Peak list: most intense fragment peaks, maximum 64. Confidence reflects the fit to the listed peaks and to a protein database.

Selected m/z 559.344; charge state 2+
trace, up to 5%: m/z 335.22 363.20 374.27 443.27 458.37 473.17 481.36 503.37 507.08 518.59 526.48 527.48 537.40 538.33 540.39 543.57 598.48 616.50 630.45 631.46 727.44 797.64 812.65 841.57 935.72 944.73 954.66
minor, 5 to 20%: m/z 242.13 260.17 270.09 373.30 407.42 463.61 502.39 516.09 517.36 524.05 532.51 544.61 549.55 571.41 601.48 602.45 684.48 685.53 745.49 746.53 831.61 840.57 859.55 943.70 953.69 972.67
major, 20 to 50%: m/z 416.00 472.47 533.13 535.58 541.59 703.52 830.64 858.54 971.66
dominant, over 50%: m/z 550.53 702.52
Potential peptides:
1) SSIKTVELIK (prob. 99%)
Elemental formula: C50H92N12O16; Calculated mass: 1116.6754 Da; Backbone bonds with an ion: 9 of 9; Protein: PDZ domain-containing protein 8 (Pdzd8, B9EJ80); Location: 361-370; Species: Mus musculus; Measured neutral mass: 1116.673 Da
Marked peaks:
ion	m/z
y2+ or a3+	260.17
b3-H2O+	270.09
y3+	373.30
y3+ M+1	374.27
y7++	416.00
y8++	472.47
y4+	502.39
y4+ M+1	503.37
y9++	516.09
b5+	517.36
p-H2O++	550.53
b6-H2O+	598.48
y5+	601.48
y5+ M+1	602.45
b6+	616.50
y6-H2O+	684.48
y6+	702.52
y6+ M+1	703.52
b7-H2O+	727.44
b7+	745.49
b7+ M+1	746.53
y7-H2O+	812.65
y7+	830.64
y7+ M+1	831.61
b8-H2O+	840.57
b8+	858.54
b8+ M+1	859.55
y8+	943.70
y8+ M+1	944.73
b9-H2O+	953.69
b9+	971.66
b9+ M+1	972.67

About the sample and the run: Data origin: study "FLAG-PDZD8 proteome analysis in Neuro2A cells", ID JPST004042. Taxonomy: Mus musculus. FLAG immunoprecipitation from whole cell extracts, SDS-PAGE with silver staining, in-gel digestion implied, shotgun LC-MS/MS on an LTQ Orbitrap. Conditions of this sample: strain: Neuro2A; material: cells; extract: anti-FLAG immunoprecipitate, SDS-PAGE separated. Protease: trypsin. MS instrument: LTQ Orbitrap. The fragment scans are low resolution (about ±0.5 m/z).